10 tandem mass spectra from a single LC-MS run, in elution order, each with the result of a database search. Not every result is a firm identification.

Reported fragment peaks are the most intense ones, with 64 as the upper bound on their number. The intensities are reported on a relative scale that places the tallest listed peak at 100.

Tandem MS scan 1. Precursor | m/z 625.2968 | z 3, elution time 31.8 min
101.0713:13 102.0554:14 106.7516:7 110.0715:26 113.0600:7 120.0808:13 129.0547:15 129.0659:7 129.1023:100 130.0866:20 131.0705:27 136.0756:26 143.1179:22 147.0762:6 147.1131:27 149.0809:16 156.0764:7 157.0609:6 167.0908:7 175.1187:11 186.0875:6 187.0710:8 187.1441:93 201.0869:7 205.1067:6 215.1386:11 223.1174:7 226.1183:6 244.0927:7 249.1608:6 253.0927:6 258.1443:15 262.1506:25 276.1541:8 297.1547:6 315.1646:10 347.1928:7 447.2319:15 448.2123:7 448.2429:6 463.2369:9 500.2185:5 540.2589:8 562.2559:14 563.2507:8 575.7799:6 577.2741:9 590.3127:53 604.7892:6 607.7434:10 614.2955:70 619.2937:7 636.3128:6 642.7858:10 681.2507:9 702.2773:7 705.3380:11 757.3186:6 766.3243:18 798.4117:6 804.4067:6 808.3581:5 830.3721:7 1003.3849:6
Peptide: TLKGETTTEAVDAATAEK, carrying a potassium ion in place of a proton (+37.956 Da) at an undetermined site
P(correct): 0.90
Runners-up: n/a
Ion assignments:
101.0713 13 n/a
102.0554 14 immonium E
106.7516 7 n/a
110.0715 26 n/a
113.0600 7 n/a
120.0808 13 n/a
129.0547 15 n/a
129.0659 7 n/a
129.1023 100 y1-H2O
130.0866 20 y1-NH3
131.0705 27 n/a
136.0756 26 n/a
143.1179 22 n/a
147.0762 6 n/a
147.1131 27 y1
149.0809 16 n/a
156.0764 7 n/a
157.0609 6 n/a
167.0908 7 n/a
175.1187 11 n/a
186.0875 6 n/a
187.0710 8 n/a
187.1441 93 a2
201.0869 7 n/a
205.1067 6 n/a
215.1386 11 b2
223.1174 7 n/a
226.1183 6 n/a
244.0927 7 n/a
249.1608 6 n/a
253.0927 6 n/a
258.1443 15 y2-H2O
262.1506 25 n/a
276.1541 8 y2
297.1547 6 n/a
315.1646 10 int(AATA)
347.1928 7 y3
447.2319 15 n/a
448.2123 7 n/a
448.2429 6 y4
463.2369 9 n/a
500.2185 5 b9++
540.2589 8 n/a
562.2559 14 n/a
563.2507 8 n/a
575.7799 6 n/a
577.2741 9 n/a
590.3127 53 y6
604.7892 6 n/a
607.7434 10 n/a
614.2955 70 n/a
619.2937 7 prec-H2O+++
636.3128 6 n/a
642.7858 10 b12++
681.2507 9 n/a
702.2773 7 n/a
705.3380 11 y7
757.3186 6 y15-H2O++
766.3243 18 y15++
798.4117 6 n/a
804.4067 6 y8
808.3581 5 n/a
830.3721 7 y16++
1003.3849 6 n/a

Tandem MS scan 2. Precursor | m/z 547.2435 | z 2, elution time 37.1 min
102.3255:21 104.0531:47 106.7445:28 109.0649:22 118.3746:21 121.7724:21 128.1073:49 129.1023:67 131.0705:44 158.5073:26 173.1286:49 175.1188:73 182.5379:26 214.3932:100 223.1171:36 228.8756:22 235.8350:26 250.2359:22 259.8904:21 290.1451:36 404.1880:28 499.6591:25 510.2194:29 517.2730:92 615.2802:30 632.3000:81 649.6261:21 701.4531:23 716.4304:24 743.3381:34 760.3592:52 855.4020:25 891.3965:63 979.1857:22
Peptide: MAMQN(+0.98)LNDR
P(correct): 0.95
Runners-up: n/a
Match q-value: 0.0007
Ion assignments:
102.3255 21 n/a
104.0531 47 immonium M
106.7445 28 n/a
109.0649 22 n/a
118.3746 21 n/a
121.7724 21 n/a
128.1073 49 n/a
129.1023 67 n/a
131.0705 44 n/a
158.5073 26 n/a
173.1286 49 n/a
175.1188 73 y1
182.5379 26 n/a
214.3932 100 n/a
223.1171 36 n/a
228.8756 22 n/a
235.8350 26 n/a
250.2359 22 n/a
259.8904 21 n/a
290.1451 36 y2
404.1880 28 y3
499.6591 25 n/a
510.2194 29 n/a
517.2730 92 y4
615.2802 30 n/a
632.3000 81 y5
649.6261 21 n/a
701.4531 23 n/a
716.4304 24 n/a
743.3381 34 y6-NH3
760.3592 52 y6
855.4020 25 n/a
891.3965 63 y7
979.1857 22 n/a

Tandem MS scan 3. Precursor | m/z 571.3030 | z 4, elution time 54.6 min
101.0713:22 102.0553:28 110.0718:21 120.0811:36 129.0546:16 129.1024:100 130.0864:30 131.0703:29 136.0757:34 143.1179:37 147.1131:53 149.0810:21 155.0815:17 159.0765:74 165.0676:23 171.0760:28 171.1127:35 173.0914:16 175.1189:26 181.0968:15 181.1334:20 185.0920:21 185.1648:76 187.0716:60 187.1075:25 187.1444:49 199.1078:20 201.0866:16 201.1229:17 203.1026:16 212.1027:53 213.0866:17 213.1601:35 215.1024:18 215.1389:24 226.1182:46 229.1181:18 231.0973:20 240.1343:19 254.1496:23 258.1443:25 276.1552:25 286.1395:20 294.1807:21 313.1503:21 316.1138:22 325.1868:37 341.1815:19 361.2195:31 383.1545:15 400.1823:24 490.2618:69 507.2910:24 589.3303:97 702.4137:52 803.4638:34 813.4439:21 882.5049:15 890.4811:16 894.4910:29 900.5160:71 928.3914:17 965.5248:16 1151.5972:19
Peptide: TLKGETTTEAVDAATAEK(+72.02)VFK
P(correct): 0.40
Runners-up: n/a
Ion assignments:
101.0713 22 n/a
102.0553 28 immonium E
110.0718 21 n/a
120.0811 36 immonium F
129.0546 16 n/a
129.1024 100 y1-H2O
130.0864 30 y1-NH3
131.0703 29 n/a
136.0757 34 n/a
143.1179 37 n/a
147.1131 53 y1
149.0810 21 n/a
155.0815 17 n/a
159.0765 74 n/a
165.0676 23 n/a
171.0760 28 n/a
171.1127 35 n/a
173.0914 16 n/a
175.1189 26 n/a
181.0968 15 n/a
181.1334 20 n/a
185.0920 21 n/a
185.1648 76 n/a
187.0716 60 n/a
187.1075 25 n/a
187.1444 49 a2
199.1078 20 n/a
201.0866 16 n/a
201.1229 17 n/a
203.1026 16 n/a
212.1027 53 n/a
213.0866 17 n/a
213.1601 35 n/a
215.1024 18 n/a
215.1389 24 b2
226.1182 46 n/a
229.1181 18 n/a
231.0973 20 n/a
240.1343 19 n/a
254.1496 23 n/a
258.1443 25 n/a
276.1552 25 n/a
286.1395 20 n/a
294.1807 21 y2
313.1503 21 n/a
316.1138 22 n/a
325.1868 37 n/a
341.1815 19 n/a
361.2195 31 n/a
383.1545 15 n/a
400.1823 24 n/a
490.2618 69 n/a
507.2910 24 n/a
589.3303 97 n/a
702.4137 52 n/a
803.4638 34 n/a
813.4439 21 n/a
882.5049 15 n/a
890.4811 16 n/a
894.4910 29 y7
900.5160 71 n/a
928.3914 17 n/a
965.5248 16 y8
1151.5972 19 y10

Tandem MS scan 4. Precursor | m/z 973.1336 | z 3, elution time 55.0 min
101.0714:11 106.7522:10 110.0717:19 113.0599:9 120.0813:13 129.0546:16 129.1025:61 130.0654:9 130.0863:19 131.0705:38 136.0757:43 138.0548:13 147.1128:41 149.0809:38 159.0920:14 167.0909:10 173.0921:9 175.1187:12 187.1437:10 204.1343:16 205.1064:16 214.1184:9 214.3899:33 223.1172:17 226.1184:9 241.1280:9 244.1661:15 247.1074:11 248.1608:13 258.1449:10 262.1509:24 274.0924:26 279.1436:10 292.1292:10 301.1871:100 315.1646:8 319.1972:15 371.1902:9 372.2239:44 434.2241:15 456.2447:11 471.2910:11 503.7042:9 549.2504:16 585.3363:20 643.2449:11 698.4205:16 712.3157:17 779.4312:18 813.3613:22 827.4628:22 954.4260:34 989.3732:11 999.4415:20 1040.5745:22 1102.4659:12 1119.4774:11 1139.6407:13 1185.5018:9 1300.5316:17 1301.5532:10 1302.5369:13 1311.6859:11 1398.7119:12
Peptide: NHKEEMSQLTGQNSGDVNVEINVAPGK + a sodium ion in place of a proton (+21.982 Da) (site open)
P(correct): 0.90
Runners-up: n/a
Ion assignments:
101.0714 11 immonium Q
106.7522 10 n/a
110.0717 19 immonium H
113.0599 9 n/a
120.0813 13 n/a
129.0546 16 n/a
129.1025 61 y1-H2O
130.0654 9 n/a
130.0863 19 y1-NH3
131.0705 38 n/a
136.0757 43 n/a
138.0548 13 n/a
147.1128 41 y1
149.0809 38 n/a
159.0920 14 n/a
167.0909 10 n/a
173.0921 9 n/a
175.1187 12 n/a
187.1437 10 n/a
204.1343 16 y2
205.1064 16 n/a
214.1184 9 n/a
214.3899 33 n/a
223.1172 17 n/a
226.1184 9 int(APG)
241.1280 9 n/a
244.1661 15 n/a
247.1074 11 n/a
248.1608 13 n/a
258.1449 10 n/a
262.1509 24 n/a
274.0924 26 n/a
279.1436 10 n/a
292.1292 10 n/a
301.1871 100 y3
315.1646 8 n/a
319.1972 15 n/a
371.1902 9 n/a
372.2239 44 y4
434.2241 15 n/a
456.2447 11 int(NVEI)
471.2910 11 y5
503.7042 9 b8++
549.2504 16 n/a
585.3363 20 y6
643.2449 11 b5-NH3
698.4205 16 y7
712.3157 17 n/a
779.4312 18 n/a
813.3613 22 n/a
827.4628 22 y8
954.4260 34 n/a
989.3732 11 b8-NH3
999.4415 20 n/a
1040.5745 22 y10
1102.4659 12 b9-NH3
1119.4774 11 b9
1139.6407 13 y11
1185.5018 9 n/a
1300.5316 17 n/a
1301.5532 10 n/a
1302.5369 13 n/a
1311.6859 11 y13
1398.7119 12 y14

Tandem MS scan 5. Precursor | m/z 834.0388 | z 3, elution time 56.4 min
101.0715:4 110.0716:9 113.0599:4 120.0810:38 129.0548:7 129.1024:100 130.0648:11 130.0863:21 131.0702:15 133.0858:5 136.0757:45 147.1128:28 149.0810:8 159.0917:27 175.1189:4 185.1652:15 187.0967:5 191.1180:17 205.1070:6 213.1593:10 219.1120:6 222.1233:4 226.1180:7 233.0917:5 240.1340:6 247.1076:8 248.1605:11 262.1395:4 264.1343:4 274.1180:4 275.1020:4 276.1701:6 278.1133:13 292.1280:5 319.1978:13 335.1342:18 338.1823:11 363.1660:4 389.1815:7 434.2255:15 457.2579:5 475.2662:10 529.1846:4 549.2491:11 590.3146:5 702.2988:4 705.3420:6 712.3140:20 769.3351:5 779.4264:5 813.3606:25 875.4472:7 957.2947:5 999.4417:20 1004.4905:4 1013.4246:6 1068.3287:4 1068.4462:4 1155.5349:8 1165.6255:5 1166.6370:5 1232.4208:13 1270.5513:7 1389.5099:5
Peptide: AFKQYANDNGVDGVWTYDDATK and a sodium ion in place of a proton (+21.982 Da), position not fixed by the fragments
P(correct): 0.90
Runners-up: n/a
Ion assignments:
101.0715 4 immonium Q
110.0716 9 n/a
113.0599 4 n/a
120.0810 38 immonium F
129.0548 7 n/a
129.1024 100 y1-H2O
130.0648 11 n/a
130.0863 21 y1-NH3
131.0702 15 n/a
133.0858 5 n/a
136.0757 45 immonium Y
147.1128 28 y1
149.0810 8 n/a
159.0917 27 immonium W
175.1189 4 n/a
185.1652 15 n/a
187.0967 5 n/a
191.1180 17 a2
205.1070 6 n/a
213.1593 10 n/a
219.1120 6 b2
222.1233 4 n/a
226.1180 7 n/a
233.0917 5 n/a
240.1340 6 n/a
247.1076 8 n/a
248.1605 11 y2
262.1395 4 n/a
264.1343 4 int(QY-CO)
274.1180 4 n/a
275.1020 4 n/a
276.1701 6 int(FK)
278.1133 13 n/a
292.1280 5 int(QY)
319.1978 13 y3
335.1342 18 n/a
338.1823 11 n/a
363.1660 4 int(QYA)
389.1815 7 n/a
434.2255 15 y4
457.2579 5 b4-H2O
475.2662 10 b4
529.1846 4 n/a
549.2491 11 y5
590.3146 5 n/a
702.2988 4 n/a
705.3420 6 n/a
712.3140 20 y6
769.3351 5 n/a
779.4264 5 n/a
813.3606 25 y7
875.4472 7 n/a
957.2947 5 n/a
999.4417 20 y8
1004.4905 4 n/a
1013.4246 6 y18++
1068.3287 4 n/a
1068.4462 4 y19-H2O++
1155.5349 8 y10
1165.6255 5 n/a
1166.6370 5 n/a
1232.4208 13 n/a
1270.5513 7 y11
1389.5099 5 n/a

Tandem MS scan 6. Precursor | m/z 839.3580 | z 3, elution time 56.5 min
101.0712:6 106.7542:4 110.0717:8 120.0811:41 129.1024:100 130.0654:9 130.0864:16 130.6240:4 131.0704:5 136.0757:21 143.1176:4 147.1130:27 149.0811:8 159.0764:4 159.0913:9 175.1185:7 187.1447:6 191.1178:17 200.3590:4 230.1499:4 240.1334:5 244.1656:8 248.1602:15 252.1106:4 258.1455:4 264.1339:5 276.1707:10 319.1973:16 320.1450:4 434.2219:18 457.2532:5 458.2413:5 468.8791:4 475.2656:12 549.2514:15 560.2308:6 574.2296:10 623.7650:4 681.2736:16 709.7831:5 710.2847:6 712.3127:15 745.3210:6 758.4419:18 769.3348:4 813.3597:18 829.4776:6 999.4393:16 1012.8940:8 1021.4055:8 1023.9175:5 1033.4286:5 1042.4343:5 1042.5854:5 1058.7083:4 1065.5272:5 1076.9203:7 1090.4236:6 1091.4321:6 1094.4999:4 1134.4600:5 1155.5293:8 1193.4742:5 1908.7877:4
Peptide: AFKQYANDNGVDGVWTYDDATK, carrying a calcium ion in place of two protons (+37.947 Da) at an undetermined site
P(correct): 0.90
Runners-up: n/a
Ion assignments:
101.0712 6 immonium Q
106.7542 4 n/a
110.0717 8 n/a
120.0811 41 immonium F
129.1024 100 y1-H2O
130.0654 9 n/a
130.0864 16 y1-NH3
130.6240 4 n/a
131.0704 5 n/a
136.0757 21 immonium Y
143.1176 4 n/a
147.1130 27 y1
149.0811 8 n/a
159.0764 4 n/a
159.0913 9 immonium W
175.1185 7 n/a
187.1447 6 n/a
191.1178 17 a2
200.3590 4 n/a
230.1499 4 y2-H2O
240.1334 5 n/a
244.1656 8 n/a
248.1602 15 y2
252.1106 4 n/a
258.1455 4 n/a
264.1339 5 n/a
276.1707 10 int(FK)
319.1973 16 y3
320.1450 4 n/a
434.2219 18 y4
457.2532 5 b4-H2O
458.2413 5 b4-NH3
468.8791 4 n/a
475.2656 12 b4
549.2514 15 y5
560.2308 6 n/a
574.2296 10 b10++
623.7650 4 b11++
681.2736 16 b12++
709.7831 5 b13++
710.2847 6 b13++ M+1
712.3127 15 y6
745.3210 6 n/a
758.4419 18 n/a
769.3348 4 n/a
813.3597 18 y7
829.4776 6 n/a
999.4393 16 y8
1012.8940 8 y18-NH3++
1021.4055 8 y18++
1023.9175 5 n/a
1033.4286 5 n/a
1042.4343 5 n/a
1042.5854 5 n/a
1058.7083 4 n/a
1065.5272 5 n/a
1076.9203 7 y19-NH3++
1090.4236 6 b9
1091.4321 6 b9 M+1
1094.4999 4 n/a
1134.4600 5 n/a
1155.5293 8 y10
1193.4742 5 n/a
1908.7877 4 n/a

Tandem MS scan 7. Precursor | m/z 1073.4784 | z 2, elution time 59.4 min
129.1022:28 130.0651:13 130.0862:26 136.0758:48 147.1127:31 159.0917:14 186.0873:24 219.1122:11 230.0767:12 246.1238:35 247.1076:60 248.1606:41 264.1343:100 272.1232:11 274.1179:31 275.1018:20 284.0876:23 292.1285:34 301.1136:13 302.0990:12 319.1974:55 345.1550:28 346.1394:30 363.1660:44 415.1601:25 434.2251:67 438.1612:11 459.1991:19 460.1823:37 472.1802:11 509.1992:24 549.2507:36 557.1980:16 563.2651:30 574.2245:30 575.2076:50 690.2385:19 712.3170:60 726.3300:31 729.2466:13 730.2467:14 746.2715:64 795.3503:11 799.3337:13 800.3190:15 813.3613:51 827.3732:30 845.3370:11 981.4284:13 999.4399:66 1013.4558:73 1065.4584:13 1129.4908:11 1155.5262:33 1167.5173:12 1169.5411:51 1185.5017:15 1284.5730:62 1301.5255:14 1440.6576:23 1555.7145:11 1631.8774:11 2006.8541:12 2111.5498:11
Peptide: no peptide assigned

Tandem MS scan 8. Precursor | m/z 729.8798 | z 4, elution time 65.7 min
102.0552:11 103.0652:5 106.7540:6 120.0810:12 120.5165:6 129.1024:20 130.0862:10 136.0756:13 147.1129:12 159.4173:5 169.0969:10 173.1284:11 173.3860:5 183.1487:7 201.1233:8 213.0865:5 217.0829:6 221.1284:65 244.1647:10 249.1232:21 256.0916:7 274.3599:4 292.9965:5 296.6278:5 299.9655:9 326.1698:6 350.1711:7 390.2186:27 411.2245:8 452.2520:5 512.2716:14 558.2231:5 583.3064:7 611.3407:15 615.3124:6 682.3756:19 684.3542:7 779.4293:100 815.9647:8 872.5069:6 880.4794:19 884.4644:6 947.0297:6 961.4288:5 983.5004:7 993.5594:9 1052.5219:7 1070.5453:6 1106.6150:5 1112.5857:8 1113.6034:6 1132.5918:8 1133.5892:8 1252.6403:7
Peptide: SLGRGEFRLLHYAGEVTYSVTGFLDK as its M+1 isotope
P(correct): 0.60
Runners-up: n/a
Ion assignments:
102.0552 11 immonium E
103.0652 5 n/a
106.7540 6 n/a
120.0810 12 immonium F
120.5165 6 n/a
129.1024 20 y1-H2O
130.0862 10 y1-NH3
136.0756 13 immonium Y
147.1129 12 y1
159.4173 5 n/a
169.0969 10 n/a
173.1284 11 a2
173.3860 5 n/a
183.1487 7 n/a
201.1233 8 b2
213.0865 5 n/a
217.0829 6 n/a
221.1284 65 n/a
244.1647 10 n/a
249.1232 21 n/a
256.0916 7 n/a
274.3599 4 n/a
292.9965 5 n/a
296.6278 5 n/a
299.9655 9 n/a
326.1698 6 n/a
350.1711 7 int(YSV)
390.2186 27 y7++
411.2245 8 n/a
452.2520 5 n/a
512.2716 14 n/a
558.2231 5 n/a
583.3064 7 n/a
611.3407 15 n/a
615.3124 6 n/a
682.3756 19 n/a
684.3542 7 n/a
779.4293 100 y7
815.9647 8 n/a
872.5069 6 n/a
880.4794 19 n/a
884.4644 6 b16-H2O++
947.0297 6 n/a
961.4288 5 n/a
983.5004 7 n/a
993.5594 9 n/a
1052.5219 7 n/a
1070.5453 6 n/a
1106.6150 5 n/a
1112.5857 8 n/a
1113.6034 6 n/a
1132.5918 8 n/a
1133.5892 8 n/a
1252.6403 7 n/a

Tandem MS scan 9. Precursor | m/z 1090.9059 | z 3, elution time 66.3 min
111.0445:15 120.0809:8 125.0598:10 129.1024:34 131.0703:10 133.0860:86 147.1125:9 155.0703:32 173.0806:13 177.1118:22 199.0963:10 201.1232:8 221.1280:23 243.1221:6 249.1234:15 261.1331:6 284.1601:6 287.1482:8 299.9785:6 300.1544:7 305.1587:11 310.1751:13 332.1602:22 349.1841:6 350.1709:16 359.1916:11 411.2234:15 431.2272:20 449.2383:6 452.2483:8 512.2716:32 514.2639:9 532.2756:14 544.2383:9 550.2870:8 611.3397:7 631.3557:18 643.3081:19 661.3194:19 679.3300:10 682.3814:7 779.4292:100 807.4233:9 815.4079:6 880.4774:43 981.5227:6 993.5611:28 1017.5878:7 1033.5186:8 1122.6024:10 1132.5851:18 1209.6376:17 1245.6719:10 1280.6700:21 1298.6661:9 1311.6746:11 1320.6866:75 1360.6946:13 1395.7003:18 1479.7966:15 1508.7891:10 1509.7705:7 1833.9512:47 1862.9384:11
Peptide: unknown

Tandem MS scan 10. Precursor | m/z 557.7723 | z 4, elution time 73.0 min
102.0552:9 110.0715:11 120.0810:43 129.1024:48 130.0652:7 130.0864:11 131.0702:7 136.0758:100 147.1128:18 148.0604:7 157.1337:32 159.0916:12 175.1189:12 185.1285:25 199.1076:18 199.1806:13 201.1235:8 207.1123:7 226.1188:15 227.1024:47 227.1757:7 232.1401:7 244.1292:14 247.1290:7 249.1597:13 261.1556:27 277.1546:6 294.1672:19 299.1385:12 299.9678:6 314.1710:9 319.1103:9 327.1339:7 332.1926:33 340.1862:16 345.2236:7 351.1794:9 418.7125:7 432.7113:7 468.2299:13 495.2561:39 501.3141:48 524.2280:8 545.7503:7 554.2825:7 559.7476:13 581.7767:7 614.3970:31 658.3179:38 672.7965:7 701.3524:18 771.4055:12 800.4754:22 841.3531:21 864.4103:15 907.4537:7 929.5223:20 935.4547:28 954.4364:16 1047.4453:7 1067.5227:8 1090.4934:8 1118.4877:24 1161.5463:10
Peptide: no peptide assigned

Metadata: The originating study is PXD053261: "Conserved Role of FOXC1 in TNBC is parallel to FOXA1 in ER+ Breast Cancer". Source organism: Homo sapiens. RIME pull-down of endogenous FOXC1 interactors in two triple-negative breast cancer cell lines (BT-549 and Hs578t), compared with matched IgG negative controls, to identify FOXC1 cofactors. Two biological replicates per antibody and cell line. The sample: strain: Hs578t; material: cells (chromatin lysate); health: triple-negative breast cancer; medium: DMEM/F-12 with 10% FBS; treatment: anti-FOXC1 pull-down; extract: RIME immunoprecipitation, on-bead tryptic digest. Peptides were produced with trypsin as the protease. Instrument = Q Exactive HF; fragmentation = HCD.